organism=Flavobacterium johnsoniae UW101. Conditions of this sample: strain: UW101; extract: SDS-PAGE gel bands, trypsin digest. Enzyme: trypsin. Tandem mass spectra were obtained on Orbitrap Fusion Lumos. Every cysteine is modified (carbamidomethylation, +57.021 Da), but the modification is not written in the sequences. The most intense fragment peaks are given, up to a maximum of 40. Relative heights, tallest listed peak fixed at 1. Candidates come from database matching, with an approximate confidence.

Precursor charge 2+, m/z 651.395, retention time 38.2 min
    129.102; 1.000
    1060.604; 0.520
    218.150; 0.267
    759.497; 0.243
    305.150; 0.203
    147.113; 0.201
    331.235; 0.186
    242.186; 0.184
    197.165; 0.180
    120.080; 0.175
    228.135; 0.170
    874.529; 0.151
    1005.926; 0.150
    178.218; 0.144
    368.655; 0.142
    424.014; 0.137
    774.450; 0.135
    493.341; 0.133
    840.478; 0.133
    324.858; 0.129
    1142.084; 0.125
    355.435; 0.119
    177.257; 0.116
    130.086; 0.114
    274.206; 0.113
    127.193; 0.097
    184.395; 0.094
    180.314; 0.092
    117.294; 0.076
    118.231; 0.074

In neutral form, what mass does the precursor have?
The m/z less the proton mass (1.00728), all multiplied by 2, is 1300.775 Da.

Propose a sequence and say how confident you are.
KIWDTITILAK
Posterior probability: 99%
Runners-up: nothing close

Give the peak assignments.
129.102 y1-H2O+
1060.604 y9+
218.150 y2+
759.497 y7+
147.113 y1+
331.235 y3+
242.186 b2+
874.529 y8+
130.086 y1-NH3+